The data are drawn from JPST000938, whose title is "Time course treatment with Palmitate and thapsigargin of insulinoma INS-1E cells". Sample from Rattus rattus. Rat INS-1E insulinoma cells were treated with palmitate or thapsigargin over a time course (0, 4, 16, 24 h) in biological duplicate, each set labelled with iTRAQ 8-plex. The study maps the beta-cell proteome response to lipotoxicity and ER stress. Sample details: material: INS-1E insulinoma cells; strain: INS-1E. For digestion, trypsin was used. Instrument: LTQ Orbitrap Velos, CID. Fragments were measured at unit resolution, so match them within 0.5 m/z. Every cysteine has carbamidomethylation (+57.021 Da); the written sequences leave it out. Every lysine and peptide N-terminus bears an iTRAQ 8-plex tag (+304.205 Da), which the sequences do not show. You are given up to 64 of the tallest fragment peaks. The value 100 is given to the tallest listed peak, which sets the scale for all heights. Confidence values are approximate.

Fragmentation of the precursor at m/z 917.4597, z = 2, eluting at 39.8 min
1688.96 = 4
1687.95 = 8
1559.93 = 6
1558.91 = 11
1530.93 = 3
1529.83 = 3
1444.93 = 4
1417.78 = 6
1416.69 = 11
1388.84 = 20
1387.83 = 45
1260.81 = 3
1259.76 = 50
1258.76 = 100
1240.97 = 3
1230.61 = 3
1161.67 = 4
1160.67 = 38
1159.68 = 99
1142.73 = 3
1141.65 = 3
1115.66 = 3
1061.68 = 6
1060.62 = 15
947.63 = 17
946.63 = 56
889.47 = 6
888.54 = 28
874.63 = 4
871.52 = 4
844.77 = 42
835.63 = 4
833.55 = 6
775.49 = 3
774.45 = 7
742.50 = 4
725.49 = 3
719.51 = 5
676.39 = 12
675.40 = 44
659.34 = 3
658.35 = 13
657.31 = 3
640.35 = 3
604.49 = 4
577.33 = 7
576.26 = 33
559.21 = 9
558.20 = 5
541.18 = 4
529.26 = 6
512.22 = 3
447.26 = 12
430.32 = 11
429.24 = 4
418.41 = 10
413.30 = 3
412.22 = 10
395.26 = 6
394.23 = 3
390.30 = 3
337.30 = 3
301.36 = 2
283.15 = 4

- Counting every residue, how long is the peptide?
  The peptide is 14 residues long.

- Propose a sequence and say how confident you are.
  LGEDNINVVEGNEQ - 0.99

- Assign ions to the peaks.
  b9 1258.76
b8 1159.68
b6 946.63
b9+i 1259.76
b10 1387.83
y6 675.40
b8+i 1160.67
y5 576.26
y8 888.54
b10+i 1388.84
b6+i 947.63
b7 1060.62
y6-NH3 658.35
y6+i 676.39
y4 447.26
b12 1558.91
y13 1416.69
y4-NH3 430.32
b1 418.41
y5-NH3 559.21
b13 1687.95
y7 774.45
y5+i 577.33
b7+i 1061.68
y8+i 889.47
b12+i 1559.93
y13+i 1417.78
b5 833.55
b4 719.51
y5-H2O 558.20
b13+i 1688.96
y4-H2O 429.24
b11 1444.93
b3 604.49
y8-NH3 871.52
y6-H2O 657.31
b8-NH3 1142.73
y10 1115.66
b8-H2O 1141.65
y6-NH3+i 659.34
y7+i 775.49
y11 1230.61

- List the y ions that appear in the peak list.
  y4, y5, y6, y7, y8, y10, y11 and y13.

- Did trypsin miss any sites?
  No.

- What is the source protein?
  Serine protease 1 (PRSS1, P00760, Bos taurus), residues 73 to 86.